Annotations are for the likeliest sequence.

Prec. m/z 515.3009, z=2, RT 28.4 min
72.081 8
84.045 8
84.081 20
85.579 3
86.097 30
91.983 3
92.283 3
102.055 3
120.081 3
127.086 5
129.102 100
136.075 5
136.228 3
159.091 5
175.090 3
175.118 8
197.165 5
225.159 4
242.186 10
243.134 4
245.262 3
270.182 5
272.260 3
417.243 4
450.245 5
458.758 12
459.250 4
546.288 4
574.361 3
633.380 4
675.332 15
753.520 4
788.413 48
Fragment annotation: 175.118 y1, 417.243 y3, 546.288 y4, 675.332 y5, 788.413 y6, 458.758 y7^2, 242.186 b2, 450.245 y7-NH3^2, 225.159 b2-NH3, 243.134 internal-LE, 84.045 immonium E-H2O, 84.081 immonium K-NH3, 86.097 immonium L/I, 102.055 immonium E
ID: LKLEELER, probability 0.99
Formula: C45H80N12O15
Calculated monoisotopic mass: 1028.5866 Da
Precursor mass error: +0.6 ppm
From protein: Skin secretory protein xP2-like isoform X1 (LOC103514141, A0A1S3D9I6)
Neutral mass: 1028.587 Da
Residues whose order the peaks leave open: L6-E7

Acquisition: Biological source: Diaphorina citri. The enzyme used for digestion was trypsin. Data acquired on Q Exactive.